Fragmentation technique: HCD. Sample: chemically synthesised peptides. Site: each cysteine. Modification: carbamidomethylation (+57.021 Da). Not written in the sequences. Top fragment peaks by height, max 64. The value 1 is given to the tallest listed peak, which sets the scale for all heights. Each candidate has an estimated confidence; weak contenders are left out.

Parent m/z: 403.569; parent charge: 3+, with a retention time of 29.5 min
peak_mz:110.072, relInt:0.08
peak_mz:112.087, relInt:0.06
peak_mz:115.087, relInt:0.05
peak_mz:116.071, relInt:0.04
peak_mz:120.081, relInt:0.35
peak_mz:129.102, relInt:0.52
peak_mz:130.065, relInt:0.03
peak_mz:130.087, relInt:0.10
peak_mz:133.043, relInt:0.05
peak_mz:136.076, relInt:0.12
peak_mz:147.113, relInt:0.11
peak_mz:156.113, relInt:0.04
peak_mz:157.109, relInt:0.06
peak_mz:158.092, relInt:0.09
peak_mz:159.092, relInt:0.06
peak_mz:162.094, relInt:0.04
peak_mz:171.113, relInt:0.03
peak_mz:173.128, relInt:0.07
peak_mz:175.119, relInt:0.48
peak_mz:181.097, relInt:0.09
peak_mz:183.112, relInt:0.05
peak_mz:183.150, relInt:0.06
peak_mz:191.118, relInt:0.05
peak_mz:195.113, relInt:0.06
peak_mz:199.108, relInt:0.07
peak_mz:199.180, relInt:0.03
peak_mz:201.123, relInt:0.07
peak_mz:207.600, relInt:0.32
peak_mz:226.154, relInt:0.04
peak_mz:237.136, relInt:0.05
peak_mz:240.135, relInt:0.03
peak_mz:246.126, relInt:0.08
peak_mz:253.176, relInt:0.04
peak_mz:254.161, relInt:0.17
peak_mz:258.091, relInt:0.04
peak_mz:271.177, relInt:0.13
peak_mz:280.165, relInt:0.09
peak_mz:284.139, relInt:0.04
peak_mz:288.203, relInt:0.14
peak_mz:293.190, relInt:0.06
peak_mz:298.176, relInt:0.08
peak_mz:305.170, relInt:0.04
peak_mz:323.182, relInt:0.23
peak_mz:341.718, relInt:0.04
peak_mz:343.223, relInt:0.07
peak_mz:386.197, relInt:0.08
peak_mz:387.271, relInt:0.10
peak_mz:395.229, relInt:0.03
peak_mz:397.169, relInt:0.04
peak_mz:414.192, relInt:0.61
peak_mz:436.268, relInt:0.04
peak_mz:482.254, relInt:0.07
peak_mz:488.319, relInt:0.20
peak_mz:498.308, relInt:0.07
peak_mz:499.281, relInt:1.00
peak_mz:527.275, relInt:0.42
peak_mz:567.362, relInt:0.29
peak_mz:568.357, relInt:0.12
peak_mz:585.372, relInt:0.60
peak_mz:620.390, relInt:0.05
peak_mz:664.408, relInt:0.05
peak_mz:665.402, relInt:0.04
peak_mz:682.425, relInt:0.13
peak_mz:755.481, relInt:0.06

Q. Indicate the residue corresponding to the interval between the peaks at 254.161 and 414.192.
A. They sit 160.031 apart, and that matches cysteine (C) with carbamidomethylation (residue mass 160.031).

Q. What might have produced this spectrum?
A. RPCLPPTVLR (very strong)

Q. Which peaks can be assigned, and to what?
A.
| m/z | ion |
|---|---|
| 175.119 | y(1) |
| 288.203 | y(2) |
| 387.271 | y(3) |
| 488.319 | y(4) |
| 585.372 | y(5) |
| 293.190 | y(5)^2 |
| 682.425 | y(6) |
| 341.718 | y(6)^2 |
| 254.161 | b(2) |
| 414.192 | b(3) |
| 207.600 | b(3)^2 |
| 527.275 | b(4) |
| 157.109 | y(1)-H2O |
| 158.092 | y(1)-NH3 |
| 271.177 | y(2)-NH3 |
| 567.362 | y(5)-H2O |
| 664.408 | y(6)-H2O |
| 665.402 | y(6)-NH3 |
| 237.136 | b(2)-NH3 |
| 397.169 | b(3)-NH3 |
| 386.197 | a(3) |
| 499.281 | a(4) |
| 171.113 | internal PT-CO |
| 173.128 | internal TV-CO |
| 181.097 | internal PT-H2O |
| 183.112 | internal TV-H2O |
| 195.113 | internal PP |
| 199.108 | internal PT |
| 201.123 | internal TV |
| 258.091 | internal PC |
| 280.165 | internal PTV-H2O |
| 298.176 | internal PTV |
| 395.229 | internal PPTV |
| 112.087 | imm(R-NH3) |
| 133.043 | imm(C(cam)) |

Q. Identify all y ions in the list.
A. y1, y2, y3, y4, y5 and y6.